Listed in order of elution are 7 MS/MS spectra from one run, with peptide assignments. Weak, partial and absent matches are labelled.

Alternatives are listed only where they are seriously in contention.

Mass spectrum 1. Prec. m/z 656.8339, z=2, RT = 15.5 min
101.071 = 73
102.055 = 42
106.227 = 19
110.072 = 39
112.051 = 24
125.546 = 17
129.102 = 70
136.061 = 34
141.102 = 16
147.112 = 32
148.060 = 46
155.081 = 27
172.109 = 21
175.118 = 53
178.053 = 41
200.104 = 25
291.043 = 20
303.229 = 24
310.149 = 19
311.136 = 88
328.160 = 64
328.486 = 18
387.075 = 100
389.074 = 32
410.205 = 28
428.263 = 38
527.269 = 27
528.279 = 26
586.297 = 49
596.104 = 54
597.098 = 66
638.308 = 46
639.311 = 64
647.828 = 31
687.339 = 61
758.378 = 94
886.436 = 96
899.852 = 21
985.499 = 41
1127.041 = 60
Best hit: QAQVQATGPEAGR
Probability correct: 0.99
Alternatives: nothing close
Calculated monoisotopic mass: 1311.6531 Da
Bond coverage: 7 of 12
Explained peaks:
101.071 = 73 [a1]
102.055 = 42 [immonium E]
106.227 = 19 [?]
110.072 = 39 [?]
112.051 = 24 [?]
125.546 = 17 [?]
129.102 = 70 [?]
136.061 = 34 [?]
141.102 = 16 [?]
147.112 = 32 [?]
148.060 = 46 [?]
155.081 = 27 [int(GP)]
172.109 = 21 [a2]
175.118 = 53 [y1]
178.053 = 41 [?]
200.104 = 25 [b2]
291.043 = 20 [?]
303.229 = 24 [?]
310.149 = 19 [b3-H2O]
311.136 = 88 [b3-NH3]
328.160 = 64 [b3]
328.486 = 18 [?]
387.075 = 100 [?]
389.074 = 32 [?]
410.205 = 28 [b4-NH3]
428.263 = 38 [?]
527.269 = 27 [?]
528.279 = 26 [?]
586.297 = 49 [y6]
596.104 = 54 [?]
597.098 = 66 [?]
638.308 = 46 [?]
639.311 = 64 [?]
647.828 = 31 [precursor-H2O^2]
687.339 = 61 [y7]
758.378 = 94 [y8]
886.436 = 96 [y9]
899.852 = 21 [?]
985.499 = 41 [y10]
1127.041 = 60 [?]

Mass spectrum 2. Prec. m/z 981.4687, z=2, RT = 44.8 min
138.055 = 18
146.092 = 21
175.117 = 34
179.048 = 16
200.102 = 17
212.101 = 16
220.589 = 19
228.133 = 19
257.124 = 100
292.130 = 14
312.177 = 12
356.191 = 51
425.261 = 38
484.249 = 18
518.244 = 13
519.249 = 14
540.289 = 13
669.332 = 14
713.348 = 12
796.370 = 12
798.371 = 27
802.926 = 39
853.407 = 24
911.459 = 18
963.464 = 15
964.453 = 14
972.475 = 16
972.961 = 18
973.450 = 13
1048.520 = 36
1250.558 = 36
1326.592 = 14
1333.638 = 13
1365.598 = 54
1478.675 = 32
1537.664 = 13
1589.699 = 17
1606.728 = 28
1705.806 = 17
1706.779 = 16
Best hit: (+57.02)-AQVQLDSDHLEEDIHR
Probability correct: 0.75
Alternatives: anything else 0.25
Explained peaks:
138.055 = 18 [?]
146.092 = 21 [?]
175.117 = 34 [y1]
179.048 = 16 [?]
200.102 = 17 [?]
212.101 = 16 [?]
220.589 = 19 [?]
228.133 = 19 [int(QV)]
257.124 = 100 [b2]
292.130 = 14 [?]
312.177 = 12 [y2]
356.191 = 51 [b3]
425.261 = 38 [y3]
484.249 = 18 [b4]
518.244 = 13 [?]
519.249 = 14 [?]
540.289 = 13 [y4]
669.332 = 14 [y5]
713.348 = 12 [?]
796.370 = 12 [?]
798.371 = 27 [y6]
802.926 = 39 [?]
853.407 = 24 [y14^2]
911.459 = 18 [y7]
963.464 = 15 [?]
964.453 = 14 [?]
972.475 = 16 [precursor-H2O^2]
972.961 = 18 [precursor-NH3^2]
973.450 = 13 [?]
1048.520 = 36 [y8]
1250.558 = 36 [y10]
1326.592 = 14 [?]
1333.638 = 13 [?]
1365.598 = 54 [y11]
1478.675 = 32 [y12]
1537.664 = 13 [b13]
1589.699 = 17 [y13-NH3]
1606.728 = 28 [y13]
1705.806 = 17 [y14]
1706.779 = 16 [?]

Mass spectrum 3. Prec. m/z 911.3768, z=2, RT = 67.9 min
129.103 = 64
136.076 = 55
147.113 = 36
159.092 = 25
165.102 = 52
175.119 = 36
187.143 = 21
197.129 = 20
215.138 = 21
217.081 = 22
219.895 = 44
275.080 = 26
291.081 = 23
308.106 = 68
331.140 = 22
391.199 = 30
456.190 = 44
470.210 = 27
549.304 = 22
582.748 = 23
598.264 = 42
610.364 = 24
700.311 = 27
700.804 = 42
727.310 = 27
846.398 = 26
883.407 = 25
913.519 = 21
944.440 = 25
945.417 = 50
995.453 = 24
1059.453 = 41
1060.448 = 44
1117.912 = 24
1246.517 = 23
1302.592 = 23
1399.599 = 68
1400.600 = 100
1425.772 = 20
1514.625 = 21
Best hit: FC(+57.02)NPGWDAFQ(+0.98)GAC(+57.02)YK
Probability correct: 0.99
Alternatives: nothing close
Calculated monoisotopic mass: 1820.7287 Da
Bond coverage: 9 of 14
Explained peaks:
129.103 = 64 [y1-H2O]
136.076 = 55 [immonium Y]
147.113 = 36 [y1]
159.092 = 25 [immonium W]
165.102 = 52 [?]
175.119 = 36 [?]
187.143 = 21 [?]
197.129 = 20 [?]
215.138 = 21 [?]
217.081 = 22 [?]
219.895 = 44 [?]
275.080 = 26 [int(C(+57.02)N)]
291.081 = 23 [?]
308.106 = 68 [b2]
331.140 = 22 [?]
391.199 = 30 [?]
456.190 = 44 [int(PGWD)]
470.210 = 27 [y3]
549.304 = 22 [?]
582.748 = 23 [?]
598.264 = 42 [y5]
610.364 = 24 [?]
700.311 = 27 [?]
700.804 = 42 [y12^2]
727.310 = 27 [y6]
846.398 = 26 [?]
883.407 = 25 [?]
913.519 = 21 [?]
944.440 = 25 [?]
945.417 = 50 [y8]
995.453 = 24 [?]
1059.453 = 41 [?]
1060.448 = 44 [y9]
1117.912 = 24 [?]
1246.517 = 23 [y10]
1302.592 = 23 [?]
1399.599 = 68 [?]
1400.600 = 100 [y12]
1425.772 = 20 [?]
1514.625 = 21 [y13]

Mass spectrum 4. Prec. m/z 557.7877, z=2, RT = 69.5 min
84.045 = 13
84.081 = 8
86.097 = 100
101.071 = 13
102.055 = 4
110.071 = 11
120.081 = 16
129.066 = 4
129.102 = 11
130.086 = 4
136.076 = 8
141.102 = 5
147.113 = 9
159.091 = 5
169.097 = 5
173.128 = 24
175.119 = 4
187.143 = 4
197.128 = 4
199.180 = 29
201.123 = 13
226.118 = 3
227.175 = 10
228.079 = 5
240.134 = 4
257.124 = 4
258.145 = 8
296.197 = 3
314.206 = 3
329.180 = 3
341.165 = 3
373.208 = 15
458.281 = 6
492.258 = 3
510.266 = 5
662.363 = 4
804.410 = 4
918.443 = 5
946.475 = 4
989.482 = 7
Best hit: unassigned

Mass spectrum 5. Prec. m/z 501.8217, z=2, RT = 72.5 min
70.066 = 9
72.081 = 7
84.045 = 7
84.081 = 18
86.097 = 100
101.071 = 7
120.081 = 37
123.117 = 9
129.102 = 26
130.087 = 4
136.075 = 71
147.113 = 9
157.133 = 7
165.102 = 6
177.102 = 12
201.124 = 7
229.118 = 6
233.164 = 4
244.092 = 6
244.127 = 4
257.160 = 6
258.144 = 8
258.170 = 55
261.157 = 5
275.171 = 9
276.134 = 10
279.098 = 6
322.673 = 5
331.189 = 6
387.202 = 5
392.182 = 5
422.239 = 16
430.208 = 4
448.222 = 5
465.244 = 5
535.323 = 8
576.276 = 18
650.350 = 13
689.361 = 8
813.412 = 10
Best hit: no confident match

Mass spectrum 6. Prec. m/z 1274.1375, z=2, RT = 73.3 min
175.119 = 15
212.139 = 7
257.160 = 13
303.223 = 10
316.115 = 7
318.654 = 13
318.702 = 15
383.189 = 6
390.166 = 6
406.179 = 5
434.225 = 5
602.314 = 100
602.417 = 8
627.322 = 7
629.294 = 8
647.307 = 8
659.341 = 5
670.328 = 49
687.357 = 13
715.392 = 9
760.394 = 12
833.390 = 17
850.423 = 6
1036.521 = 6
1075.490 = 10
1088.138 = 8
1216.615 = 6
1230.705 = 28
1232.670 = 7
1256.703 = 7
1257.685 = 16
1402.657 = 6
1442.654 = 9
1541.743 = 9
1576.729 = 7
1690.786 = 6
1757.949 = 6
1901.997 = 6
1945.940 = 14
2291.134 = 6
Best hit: (+57.02)-AKPYEGSILEADC(+57.02)DILIPAASEK
Probability correct: 0.35
Alternatives: anything else 0.65
Explained peaks:
175.119 = 15 [?]
212.139 = 7 [?]
257.160 = 13 [b2]
303.223 = 10 [?]
316.115 = 7 [int(EAD)]
318.654 = 13 [?]
318.702 = 15 [?]
383.189 = 6 [?]
390.166 = 6 [int(PYE)]
406.179 = 5 [?]
434.225 = 5 [y4]
602.314 = 100 [y6]
602.417 = 8 [?]
627.322 = 7 [?]
629.294 = 8 [b5-NH3]
647.307 = 8 [?]
659.341 = 5 [?]
670.328 = 49 [?]
687.357 = 13 [?]
715.392 = 9 [y7]
760.394 = 12 [?]
833.390 = 17 [?]
850.423 = 6 [?]
1036.521 = 6 [?]
1075.490 = 10 [?]
1088.138 = 8 [?]
1216.615 = 6 [b11]
1230.705 = 28 [?]
1232.670 = 7 [?]
1256.703 = 7 [?]
1257.685 = 16 [?]
1402.657 = 6 [?]
1442.654 = 9 [?]
1541.743 = 9 [?]
1576.729 = 7 [?]
1690.786 = 6 [?]
1757.949 = 6 [?]
1901.997 = 6 [?]
1945.940 = 14 [b17]
2291.134 = 6 [y21]

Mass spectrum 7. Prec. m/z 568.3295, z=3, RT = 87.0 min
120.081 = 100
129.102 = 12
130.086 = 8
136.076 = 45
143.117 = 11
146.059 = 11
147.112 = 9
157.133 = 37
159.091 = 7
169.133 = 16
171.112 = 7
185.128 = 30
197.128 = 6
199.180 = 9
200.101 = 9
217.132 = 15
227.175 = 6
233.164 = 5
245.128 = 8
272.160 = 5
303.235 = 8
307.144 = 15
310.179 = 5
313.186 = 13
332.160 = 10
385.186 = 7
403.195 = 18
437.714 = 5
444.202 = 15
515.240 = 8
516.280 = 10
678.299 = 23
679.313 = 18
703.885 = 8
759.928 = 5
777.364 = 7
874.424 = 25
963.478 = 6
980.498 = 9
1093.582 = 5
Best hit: ALLAQLIQDKLDAYK
Probability correct: 0.90
Alternatives: nothing close
Calculated monoisotopic mass: 1701.9665 Da
Bond coverage: 5 of 14
Explained peaks:
120.081 = 100 [?]
129.102 = 12 [y1-H2O]
130.086 = 8 [y1-NH3]
136.076 = 45 [immonium Y]
143.117 = 11 [?]
146.059 = 11 [?]
147.112 = 9 [y1]
157.133 = 37 [a2]
159.091 = 7 [?]
169.133 = 16 [?]
171.112 = 7 [?]
185.128 = 30 [b2]
197.128 = 6 [?]
199.180 = 9 [?]
200.101 = 9 [?]
217.132 = 15 [?]
227.175 = 6 [?]
233.164 = 5 [?]
245.128 = 8 [?]
272.160 = 5 [?]
303.235 = 8 [?]
307.144 = 15 [?]
310.179 = 5 [y2]
313.186 = 13 [int(LAQ)]
332.160 = 10 [?]
385.186 = 7 [?]
403.195 = 18 [?]
437.714 = 5 [?]
444.202 = 15 [?]
515.240 = 8 [?]
516.280 = 10 [?]
678.299 = 23 [?]
679.313 = 18 [?]
703.885 = 8 [?]
759.928 = 5 [y13^2]
777.364 = 7 [?]
874.424 = 25 [?]
963.478 = 6 [y8-NH3]
980.498 = 9 [y8]
1093.582 = 5 [y9]

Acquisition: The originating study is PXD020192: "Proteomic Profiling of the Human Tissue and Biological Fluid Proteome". This sample is of Homo sapiens origin. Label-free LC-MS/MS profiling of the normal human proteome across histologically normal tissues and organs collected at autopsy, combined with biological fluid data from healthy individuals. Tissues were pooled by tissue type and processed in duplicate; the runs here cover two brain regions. Sample conditions: material: frontal cortex; clinical group: normal. The peptides result from digestion with trypsin. Spectra from Q Exactive HF, fragmentation method HCD.